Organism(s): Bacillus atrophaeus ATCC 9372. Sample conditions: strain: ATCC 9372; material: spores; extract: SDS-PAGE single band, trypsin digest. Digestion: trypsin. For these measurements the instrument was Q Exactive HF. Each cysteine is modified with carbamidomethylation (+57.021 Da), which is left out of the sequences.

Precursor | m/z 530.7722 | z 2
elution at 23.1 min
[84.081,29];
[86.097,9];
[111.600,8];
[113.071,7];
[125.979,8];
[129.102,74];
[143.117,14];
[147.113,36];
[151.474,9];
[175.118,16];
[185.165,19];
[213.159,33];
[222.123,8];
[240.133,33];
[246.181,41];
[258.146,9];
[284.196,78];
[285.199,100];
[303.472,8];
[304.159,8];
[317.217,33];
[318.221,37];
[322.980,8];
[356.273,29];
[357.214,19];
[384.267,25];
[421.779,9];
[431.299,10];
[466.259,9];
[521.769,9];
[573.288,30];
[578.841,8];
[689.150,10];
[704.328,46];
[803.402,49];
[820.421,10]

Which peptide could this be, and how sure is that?
- EKVMGFGHR: confident

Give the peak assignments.
175.118: y1; 573.288: y5; 704.328: y6; 803.402: y7; 466.259: y8²⁺; 258.146: b2; 357.214: b3; 240.133: b2-H2O; 521.769: p-H2O²⁺; 84.081: immonium K-NH3

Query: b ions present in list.
b2 and b3.

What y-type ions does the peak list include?
y1, y5, y6, y7 and y8.

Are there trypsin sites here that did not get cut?
Total missed: 1 (after K2).

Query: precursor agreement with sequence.
Calc. m/z 530.7715, error +1.4 ppm.